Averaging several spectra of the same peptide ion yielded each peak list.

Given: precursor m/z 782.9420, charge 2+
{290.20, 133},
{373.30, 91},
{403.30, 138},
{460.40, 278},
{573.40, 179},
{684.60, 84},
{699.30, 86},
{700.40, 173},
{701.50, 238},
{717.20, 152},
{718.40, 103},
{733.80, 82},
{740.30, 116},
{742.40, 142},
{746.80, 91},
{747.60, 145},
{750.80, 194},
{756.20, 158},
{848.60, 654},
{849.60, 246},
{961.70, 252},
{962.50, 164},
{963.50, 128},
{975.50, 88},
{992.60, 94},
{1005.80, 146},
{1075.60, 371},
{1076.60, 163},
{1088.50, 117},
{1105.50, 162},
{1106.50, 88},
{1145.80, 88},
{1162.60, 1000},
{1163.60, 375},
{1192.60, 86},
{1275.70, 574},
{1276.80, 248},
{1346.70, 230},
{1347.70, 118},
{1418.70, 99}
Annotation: y3 = 373.30, y4 = 460.40, y5 = 573.40, y6 = 701.50, y7 = 848.60, y8 = 961.70, y9 = 1075.60, y10 = 1162.60, y11 = 1275.70, y12 = 1346.70, b3 = 290.20, b4 = 403.30, b7 = 717.20, b9 = 992.60, b10 = 1105.50, b11 = 1192.60, b13 = 1418.70, b7-H2O = 699.30, b9-NH3 = 975.50, b10-NH3 = 1088.50, b7-NH3 or y13-H2O++ = 700.40, y7 isotope = 849.60, y9 isotope = 1076.60, b10 isotope = 1106.50, y10 isotope = 1163.60, y11 isotope = 1276.80, y12 isotope = 1347.70
Candidate: M(+15.99)AALSNLFQLSLLK (confident)
Modified residues: oxidation on M1
Protein's organism: Schizosaccharomyces pombe

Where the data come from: organism=Schizosaccharomyces pombe. The spectra were recorded with CID fragmentation. Fragment masses are of low resolution, good to about 0.5 m/z.